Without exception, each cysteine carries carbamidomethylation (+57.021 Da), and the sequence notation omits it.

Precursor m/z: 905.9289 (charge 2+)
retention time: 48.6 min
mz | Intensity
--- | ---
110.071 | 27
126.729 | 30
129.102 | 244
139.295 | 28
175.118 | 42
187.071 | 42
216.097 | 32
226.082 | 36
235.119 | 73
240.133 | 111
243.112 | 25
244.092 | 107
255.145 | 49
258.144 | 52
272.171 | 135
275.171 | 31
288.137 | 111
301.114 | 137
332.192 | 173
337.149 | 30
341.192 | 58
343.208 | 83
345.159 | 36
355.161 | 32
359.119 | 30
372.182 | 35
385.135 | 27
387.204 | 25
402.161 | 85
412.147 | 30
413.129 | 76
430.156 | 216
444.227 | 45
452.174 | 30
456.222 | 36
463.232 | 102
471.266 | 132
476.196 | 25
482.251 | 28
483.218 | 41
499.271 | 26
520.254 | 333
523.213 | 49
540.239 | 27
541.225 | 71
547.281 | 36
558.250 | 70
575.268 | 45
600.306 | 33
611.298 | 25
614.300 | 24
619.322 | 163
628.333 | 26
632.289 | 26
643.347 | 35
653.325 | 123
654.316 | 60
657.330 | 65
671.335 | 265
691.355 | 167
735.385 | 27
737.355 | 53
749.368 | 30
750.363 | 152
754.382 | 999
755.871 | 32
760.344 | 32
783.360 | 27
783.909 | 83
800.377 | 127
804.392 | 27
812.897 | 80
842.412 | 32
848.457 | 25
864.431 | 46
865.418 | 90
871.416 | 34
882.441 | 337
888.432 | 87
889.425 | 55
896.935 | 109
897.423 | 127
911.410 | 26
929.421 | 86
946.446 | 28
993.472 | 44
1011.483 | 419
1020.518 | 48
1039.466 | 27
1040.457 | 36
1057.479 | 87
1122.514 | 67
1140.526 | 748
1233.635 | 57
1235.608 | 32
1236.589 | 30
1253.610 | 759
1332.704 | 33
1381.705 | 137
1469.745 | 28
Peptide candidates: {"ADNEKLEEQPGEQAPR": "high, 99%"}
Mods: none; Precursor mass error: -3.4 ppm; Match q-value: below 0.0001; Source protein: Hepatoma-derived growth factor-related protein 2 (Hdgfl2, Q3UMU9); Protein positions: 567-582; Protein's organism: Mus musculus; Neutral mass: 1809.843 Da
Marked peaks: y1 (175.118), b2 (187.071), int. NE-CO (216.097), int. NE-H2O (226.082), int. EK-H2O (240.133), int. NE (244.092), y2-NH3 (255.145), int. EK (258.144), y2 (272.171), b3 (301.114), int. EQP-H2O (337.149), y3 (343.208), int. EQP (355.161), int. DNE (359.119), a4 (402.161), b4-H2O (412.147), b4-NH3 (413.129), b4 (430.156), y4 (471.266), int. PGEQA (483.218), b5-H2O (540.239), b5-NH3 (541.225), b5 (558.250), y5 (600.306), b6-H2O (653.325), y6 (657.330), b6 (671.335), y12++ (691.355), y7-NH3 (737.355), y7 (754.382), y13++ (755.871), b7 (800.377), y14-NH3++ (804.392), y14++ (812.897), y8-H2O (864.431), y8-NH3 (865.418), y8 (882.441), precursor-NH3++ (897.423), b8-H2O (911.410), b8 (929.421), y9-H2O (993.472), y9 (1011.483), b9-H2O (1039.466), b9-NH3 (1040.457), b9 (1057.479), y10-H2O (1122.514), y10 (1140.526), y11-H2O (1235.608), y11-NH3 (1236.589), y11 (1253.610), y12 (1381.705)
Probably co-isolated: DKPHVNVGTIGHVDHGK, 2+, precursor 905.47. Ions: y3 (341.192), y4 (456.222), y7 (749.368), y10 (1020.518), y12 (1233.635), y13 (1332.704), b14 (1469.745)

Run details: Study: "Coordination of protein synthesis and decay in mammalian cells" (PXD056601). Sampled organism(s): Mus musculus. Digestion was done with trypsin. The spectra come from Orbitrap Exploris 480, and fragmentation was by HCD.